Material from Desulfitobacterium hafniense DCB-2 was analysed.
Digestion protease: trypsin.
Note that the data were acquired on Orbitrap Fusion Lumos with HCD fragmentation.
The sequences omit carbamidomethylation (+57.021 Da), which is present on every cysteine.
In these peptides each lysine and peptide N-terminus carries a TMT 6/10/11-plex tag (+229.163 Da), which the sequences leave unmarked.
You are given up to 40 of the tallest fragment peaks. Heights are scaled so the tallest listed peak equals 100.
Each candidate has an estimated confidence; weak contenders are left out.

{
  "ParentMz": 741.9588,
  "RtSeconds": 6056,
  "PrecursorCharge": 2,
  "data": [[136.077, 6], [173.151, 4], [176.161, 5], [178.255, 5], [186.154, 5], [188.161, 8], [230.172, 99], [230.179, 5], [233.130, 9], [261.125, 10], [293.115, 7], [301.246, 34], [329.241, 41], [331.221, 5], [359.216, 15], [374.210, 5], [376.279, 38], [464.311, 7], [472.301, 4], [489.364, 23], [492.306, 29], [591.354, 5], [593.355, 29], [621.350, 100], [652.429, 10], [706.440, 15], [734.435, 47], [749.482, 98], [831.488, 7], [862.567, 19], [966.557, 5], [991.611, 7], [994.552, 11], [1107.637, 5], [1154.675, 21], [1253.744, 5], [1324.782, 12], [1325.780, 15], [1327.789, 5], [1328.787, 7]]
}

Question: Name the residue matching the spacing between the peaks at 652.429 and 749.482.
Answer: The spacing of 97.053 matches proline (P), whose residue mass is 97.053.

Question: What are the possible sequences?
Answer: VYELPYLK, 99%

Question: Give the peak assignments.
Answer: 136.08 imm Y, 230.17 whole tag, 233.13 PY-CO internal, 261.13 PY internal, 293.12 YE internal, 301.25 a1+, 329.24 b1+, 374.21 LPY internal, 376.28 y1+, 464.31 a2+, 489.36 y2+, 492.31 b2+, 593.36 a3+, 621.35 b3+, 652.43 y3+, 706.44 a4+, 734.44 b4+, 749.48 y4+, 831.49 b5+, 862.57 y5+, 966.56 a6+, 991.61 y6+, 994.55 b6+, 1107.64 b7+, 1154.68 y7+

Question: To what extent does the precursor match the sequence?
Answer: Calculated m/z 741.9523 implies an error of +8.8 ppm.

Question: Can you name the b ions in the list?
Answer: b1, b2, b3, b4, b5, b6 and b7.

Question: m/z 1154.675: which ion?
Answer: m/z 1154.675: y7+, the last 7 residues (YELPYLK), charge 1+.